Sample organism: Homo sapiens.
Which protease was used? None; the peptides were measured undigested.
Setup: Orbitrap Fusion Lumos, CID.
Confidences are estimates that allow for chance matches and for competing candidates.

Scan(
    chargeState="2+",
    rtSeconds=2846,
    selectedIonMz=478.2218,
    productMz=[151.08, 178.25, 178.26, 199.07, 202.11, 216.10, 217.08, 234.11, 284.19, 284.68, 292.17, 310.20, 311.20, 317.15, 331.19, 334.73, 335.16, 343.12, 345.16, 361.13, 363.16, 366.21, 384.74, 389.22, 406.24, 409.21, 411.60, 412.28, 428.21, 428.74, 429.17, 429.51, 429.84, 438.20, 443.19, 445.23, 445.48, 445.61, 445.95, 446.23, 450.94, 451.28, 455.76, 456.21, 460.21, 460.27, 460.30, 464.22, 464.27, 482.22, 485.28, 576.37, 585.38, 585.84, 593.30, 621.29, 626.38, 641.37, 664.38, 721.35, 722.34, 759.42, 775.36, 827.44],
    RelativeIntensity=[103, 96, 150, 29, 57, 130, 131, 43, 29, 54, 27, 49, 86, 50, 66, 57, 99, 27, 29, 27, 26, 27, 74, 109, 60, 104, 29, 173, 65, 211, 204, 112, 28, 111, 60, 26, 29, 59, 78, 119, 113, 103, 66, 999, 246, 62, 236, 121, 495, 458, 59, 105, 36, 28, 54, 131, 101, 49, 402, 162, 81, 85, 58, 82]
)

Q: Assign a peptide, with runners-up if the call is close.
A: SESGIFTNT 99%

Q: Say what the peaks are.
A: 199.07 (b2-H2O); 216.10 (y2-H2O); 217.08 (b2); 234.11 (y2); 317.15 (y3-H2O); 335.16 (y3); 343.12 (b4-H2O); 345.16 (int FTN-H2O); 361.13 (b4); 363.16 (int FTN); 456.21 (b5-H2O); 464.22 (y4-H2O); 482.22 (y4); 621.29 (b6); 721.35 (y7-H2O)